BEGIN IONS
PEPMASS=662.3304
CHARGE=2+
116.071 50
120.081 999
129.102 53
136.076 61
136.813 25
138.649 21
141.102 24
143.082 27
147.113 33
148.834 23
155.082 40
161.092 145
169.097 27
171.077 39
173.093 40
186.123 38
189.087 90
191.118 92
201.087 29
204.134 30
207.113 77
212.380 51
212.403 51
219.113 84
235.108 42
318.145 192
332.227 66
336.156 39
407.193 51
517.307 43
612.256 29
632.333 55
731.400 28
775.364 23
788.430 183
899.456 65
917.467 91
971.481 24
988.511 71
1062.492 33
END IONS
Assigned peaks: y1 = 147.113; y2 = 332.227; y4 = 517.307; y5 = 632.333; y6 = 731.400; y7 = 788.430; y8 = 917.467; y9 = 988.511; b2 = 189.087; b3 = 336.156; b4 = 407.193; y1-H2O = 129.102; y8-H2O = 899.456; y9-NH3 = 971.481; b2-H2O = 171.077; b3-H2O = 318.145; a2 = 161.092; int. AE-CO = 173.093; int. FA-CO = 191.118; int. AE = 201.087; int. SF-CO = 207.113; int. FA = 219.113; int. SF = 235.108; F immonium = 120.081
Top hit: TSFAEGVDNAK[Carbamidomethyl]K
Posterior probability: 70%

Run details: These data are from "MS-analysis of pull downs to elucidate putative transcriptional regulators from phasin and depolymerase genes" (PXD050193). The sample is from Cupriavidus necator H16. Proteolysis was carried out with trypsin. MS used: Q Exactive HF. The peak lists were processed by MaxQuant, which moves fragments of known charge to their 1+ m/z.